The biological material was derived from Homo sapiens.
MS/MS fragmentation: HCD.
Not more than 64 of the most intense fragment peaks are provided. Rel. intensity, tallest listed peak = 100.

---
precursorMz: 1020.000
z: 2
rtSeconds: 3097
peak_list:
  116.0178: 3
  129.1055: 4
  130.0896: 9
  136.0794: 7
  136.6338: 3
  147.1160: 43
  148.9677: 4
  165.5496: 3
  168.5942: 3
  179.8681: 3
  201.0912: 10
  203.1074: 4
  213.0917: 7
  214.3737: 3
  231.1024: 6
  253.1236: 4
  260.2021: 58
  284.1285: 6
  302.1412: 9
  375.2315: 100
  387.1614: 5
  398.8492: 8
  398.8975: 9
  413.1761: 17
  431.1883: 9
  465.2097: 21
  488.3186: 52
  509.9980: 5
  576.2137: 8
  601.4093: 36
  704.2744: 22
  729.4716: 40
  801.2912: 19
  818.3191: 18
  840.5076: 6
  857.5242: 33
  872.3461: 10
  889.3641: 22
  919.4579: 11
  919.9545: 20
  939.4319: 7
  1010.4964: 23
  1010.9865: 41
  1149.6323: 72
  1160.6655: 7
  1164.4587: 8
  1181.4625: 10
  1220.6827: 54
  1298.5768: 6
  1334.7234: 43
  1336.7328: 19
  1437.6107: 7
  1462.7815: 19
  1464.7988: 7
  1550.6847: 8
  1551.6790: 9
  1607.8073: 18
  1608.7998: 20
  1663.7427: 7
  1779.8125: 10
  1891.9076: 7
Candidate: GETKC[Carbamidomethyl]QNAEYKQLLDIK as its M+1 isotope (probable, 85%)
PTMs: carbamidomethylation on C5 | Calculated monoisotopic mass: 2037.0201 Da | Matched intensity: 16% | Cleavages seen: 4 of 16 | Protein's organism: Homo sapiens | Measured neutral mass: 2037.985 Da (M+1 peak) | Order taken from the database: G1-C5, A8-I16
Fragment matches:
* 1220.6827 = y10
* 1334.7234 = y11
* 1010.4964 = p-H2O^2+
* 1462.7815 = y12
* 872.3461 = b8-NH3
* 1164.4587 = b10-NH3
* 1891.9076 = b16
* 840.5076 = y7-NH3